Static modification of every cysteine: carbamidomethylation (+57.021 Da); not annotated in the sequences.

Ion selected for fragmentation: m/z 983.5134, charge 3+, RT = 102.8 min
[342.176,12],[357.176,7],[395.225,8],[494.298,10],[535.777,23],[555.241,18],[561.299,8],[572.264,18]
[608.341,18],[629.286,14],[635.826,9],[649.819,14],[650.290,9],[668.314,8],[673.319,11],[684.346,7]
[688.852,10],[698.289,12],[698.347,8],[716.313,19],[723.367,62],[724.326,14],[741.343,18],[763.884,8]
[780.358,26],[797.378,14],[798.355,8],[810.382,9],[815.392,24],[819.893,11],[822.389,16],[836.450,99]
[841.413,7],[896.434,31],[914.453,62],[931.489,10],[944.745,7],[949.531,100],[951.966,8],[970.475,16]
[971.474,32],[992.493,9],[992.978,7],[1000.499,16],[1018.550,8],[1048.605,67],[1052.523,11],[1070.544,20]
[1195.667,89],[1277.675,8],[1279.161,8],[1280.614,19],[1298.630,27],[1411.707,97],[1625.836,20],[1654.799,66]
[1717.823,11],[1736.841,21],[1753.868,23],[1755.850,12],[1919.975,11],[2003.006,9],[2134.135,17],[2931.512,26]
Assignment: QIDAGSGSVVGVNNLNEVFVLIDNVFTK
Confidence: near certain
Modified residues: none
Molecular formula: C131H210N34O43
Precursor error: -3.6 ppm
Matched intensity: 72%
Cleavages seen: 19 of 27
Observed mass: 2947.518 Da
Explained peaks: 342.176 NNL internal; 357.176 b3; 395.225 y3; 494.298 y4; 555.241 b6-NH3; 572.264 b6; 608.341 y5; 629.286 b7; 716.313 b8; 723.367 y6; 797.378 b9-H2O; 798.355 b9-NH3; 815.392 b9; 836.450 y7; 896.434 b10-H2O; 914.453 b10; 931.489 y16-NH3++; 949.531 y8; 971.474 b11; 1048.605 y9; 1052.523 b12-H2O; 1070.544 b12; 1195.667 y10; 1280.614 b14-H2O; 1298.630 b14; 1411.707 b15; 1654.799 b17; 1736.841 b18-NH3; 1753.868 b18; 2134.135 y19

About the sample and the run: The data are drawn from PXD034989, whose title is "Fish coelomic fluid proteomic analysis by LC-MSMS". The protease here was trypsin. Instrument | timsTOF Pro.